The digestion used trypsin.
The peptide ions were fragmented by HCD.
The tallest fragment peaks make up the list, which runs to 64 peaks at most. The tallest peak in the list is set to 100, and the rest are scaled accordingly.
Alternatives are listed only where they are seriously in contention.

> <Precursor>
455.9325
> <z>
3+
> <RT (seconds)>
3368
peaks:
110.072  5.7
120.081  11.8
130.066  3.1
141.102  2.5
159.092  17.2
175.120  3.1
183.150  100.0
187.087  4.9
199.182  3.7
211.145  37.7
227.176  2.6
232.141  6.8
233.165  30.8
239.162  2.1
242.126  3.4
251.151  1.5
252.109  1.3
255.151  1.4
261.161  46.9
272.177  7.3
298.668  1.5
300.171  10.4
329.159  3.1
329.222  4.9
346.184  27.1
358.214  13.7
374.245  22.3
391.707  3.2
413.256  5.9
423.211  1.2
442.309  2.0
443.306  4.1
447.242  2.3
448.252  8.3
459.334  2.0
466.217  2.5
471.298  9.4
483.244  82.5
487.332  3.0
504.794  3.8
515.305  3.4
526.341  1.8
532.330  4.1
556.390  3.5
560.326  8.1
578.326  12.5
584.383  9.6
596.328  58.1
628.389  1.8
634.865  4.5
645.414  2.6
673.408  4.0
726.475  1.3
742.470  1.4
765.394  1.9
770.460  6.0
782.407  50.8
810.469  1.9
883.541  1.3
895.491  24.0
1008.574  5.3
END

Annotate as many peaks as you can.
175.120 is y1; 232.141 is y2; 346.184 is y3; 483.244 is y4; 242.126 is y4++; 596.328 is y5; 298.668 is y5++; 782.407 is y6; 391.707 is y6++; 895.491 is y7; 448.252 is y7++; 1008.574 is y8; 504.794 is y8++; 578.326 is y9++; 634.865 is y10++; 211.145 is b2; 358.214 is b3; 471.298 is b4; 584.383 is b5; 770.460 is b6; 883.541 is b7; 329.159 is y3-NH3; 466.217 is y4-NH3; 183.150 is a2; 443.306 is a4; 556.390 is a5; 742.470 is a6; 199.182 is internal-LL-CO; 227.176 is internal-LL; 233.165 is internal-LF-CO; 251.151 is internal-LH; 252.109 is internal-HN; 261.161 is internal-LF; 272.177 is internal-LW-CO; 300.171 is internal-LW; 374.245 is internal-LFL; 413.256 is internal-LLW; 487.332 is internal-LFLL; 526.341 is internal-LLWL; 560.326 is internal-FLLW; 110.072 is imm(H); 120.081 is imm(F); 159.092 is imm(W)

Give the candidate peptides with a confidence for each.
PLFLLWLHNGR
Chance of being right: 0.99
Alternative assignments: none found

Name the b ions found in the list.
b2, b3, b4, b5, b6 and b7.

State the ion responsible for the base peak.
The annotation at m/z 183.150 is a2, which stands for the first 2 residues (PL), charge 1+, minus CO.

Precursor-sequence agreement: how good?
That is an error of +2.9 ppm, since the calculated m/z is 455.9312.